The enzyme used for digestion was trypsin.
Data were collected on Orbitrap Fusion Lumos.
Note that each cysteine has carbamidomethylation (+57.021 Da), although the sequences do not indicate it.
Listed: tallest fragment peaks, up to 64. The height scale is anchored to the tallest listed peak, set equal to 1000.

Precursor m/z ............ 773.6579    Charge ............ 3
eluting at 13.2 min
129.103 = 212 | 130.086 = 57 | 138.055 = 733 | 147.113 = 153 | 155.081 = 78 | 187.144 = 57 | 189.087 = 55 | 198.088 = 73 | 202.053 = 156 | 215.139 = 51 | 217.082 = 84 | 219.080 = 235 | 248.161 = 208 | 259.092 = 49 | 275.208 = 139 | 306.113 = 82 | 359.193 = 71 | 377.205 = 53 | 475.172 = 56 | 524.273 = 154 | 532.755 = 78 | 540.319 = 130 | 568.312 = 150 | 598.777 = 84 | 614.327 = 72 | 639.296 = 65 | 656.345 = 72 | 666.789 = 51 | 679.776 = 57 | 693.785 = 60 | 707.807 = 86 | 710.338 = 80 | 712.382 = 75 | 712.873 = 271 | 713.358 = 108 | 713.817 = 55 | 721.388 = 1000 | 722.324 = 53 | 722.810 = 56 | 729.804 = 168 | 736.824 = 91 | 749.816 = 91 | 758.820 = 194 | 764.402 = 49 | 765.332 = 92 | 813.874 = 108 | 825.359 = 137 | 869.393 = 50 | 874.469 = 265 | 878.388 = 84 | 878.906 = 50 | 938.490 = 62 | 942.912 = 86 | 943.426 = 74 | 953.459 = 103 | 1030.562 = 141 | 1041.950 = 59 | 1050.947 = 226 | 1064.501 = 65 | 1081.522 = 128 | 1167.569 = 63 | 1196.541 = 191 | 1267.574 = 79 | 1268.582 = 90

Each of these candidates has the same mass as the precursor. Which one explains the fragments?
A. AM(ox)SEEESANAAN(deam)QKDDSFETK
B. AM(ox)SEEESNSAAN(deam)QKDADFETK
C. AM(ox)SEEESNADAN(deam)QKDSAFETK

Pick B, AM(ox)SEEESNSAAN(deam)QKDADFETK. b and y ions matched in the spectrum: 10 for A, 18 for B and 10 for C.

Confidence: 0.95
Labelled peaks: 129.103 y1-H2O; 130.086 y1-NH3; 147.113 y1; 155.081 b2-CH4SO; 219.080 b2; 248.161 y2; 306.113 b3; 359.193 y3-H2O; 377.205 y3; 524.273 y4; 532.755 y9-NH3++; 598.777 y10++; 639.296 y5; 710.338 y6; 813.874 y15++; 825.359 y7; 878.388 y16++; 942.912 y17++; 953.459 y8; 1041.950 y19-H2O++; 1050.947 y19++; 1064.501 y9-NH3; 1081.522 y9; 1196.541 y10; 1267.574 y11; 1268.582 y11 13C